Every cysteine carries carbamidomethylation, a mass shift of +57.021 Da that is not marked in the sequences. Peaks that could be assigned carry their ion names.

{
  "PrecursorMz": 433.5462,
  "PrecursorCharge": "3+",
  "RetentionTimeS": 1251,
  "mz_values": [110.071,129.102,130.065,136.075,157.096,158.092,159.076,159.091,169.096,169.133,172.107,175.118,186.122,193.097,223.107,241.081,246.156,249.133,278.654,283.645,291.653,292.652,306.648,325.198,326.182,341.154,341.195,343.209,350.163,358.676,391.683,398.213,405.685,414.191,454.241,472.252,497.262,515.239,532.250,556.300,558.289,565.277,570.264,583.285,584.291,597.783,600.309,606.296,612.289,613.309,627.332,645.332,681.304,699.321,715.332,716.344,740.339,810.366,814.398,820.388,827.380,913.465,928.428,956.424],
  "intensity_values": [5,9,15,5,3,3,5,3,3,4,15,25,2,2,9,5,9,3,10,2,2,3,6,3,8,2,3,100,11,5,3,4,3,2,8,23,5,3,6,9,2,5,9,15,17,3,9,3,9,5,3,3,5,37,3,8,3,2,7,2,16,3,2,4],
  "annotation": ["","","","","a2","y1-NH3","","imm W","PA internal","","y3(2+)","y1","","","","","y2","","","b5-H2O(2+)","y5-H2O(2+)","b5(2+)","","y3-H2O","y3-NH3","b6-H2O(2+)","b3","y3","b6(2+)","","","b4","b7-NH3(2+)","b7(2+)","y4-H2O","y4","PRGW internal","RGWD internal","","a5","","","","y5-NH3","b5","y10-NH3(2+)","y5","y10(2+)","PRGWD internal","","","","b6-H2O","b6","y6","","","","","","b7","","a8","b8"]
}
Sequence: SPRGWDQEPAR, confident
Modified residues: none | Molecular formula: C55H83N19O18 | Monoisotopic mass: 1297.6163 Da | Share of listed intensity explained: 72% | Cleavages seen: 9 of 10 | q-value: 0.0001 | Organism: Homo sapiens | Order not fixed by the main ion series: P2-R3

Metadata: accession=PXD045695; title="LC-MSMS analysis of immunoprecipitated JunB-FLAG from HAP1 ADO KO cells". Organism: Homo sapiens. Experimental condition: strain: HAP1; material: cells; genotype: ADO knockout, transfected with JUNB-FLAG plasmid; health: chronic myelogenous leukemia derived cell line; treatment: non-targeting control siRNA; dose: 25 nM siRNA; medium: IMDM; extract: JUNB-FLAG immunoprecipitation (Flag-Trap), Arg-C digest. Acquisition: HCD on Orbitrap Eclipse.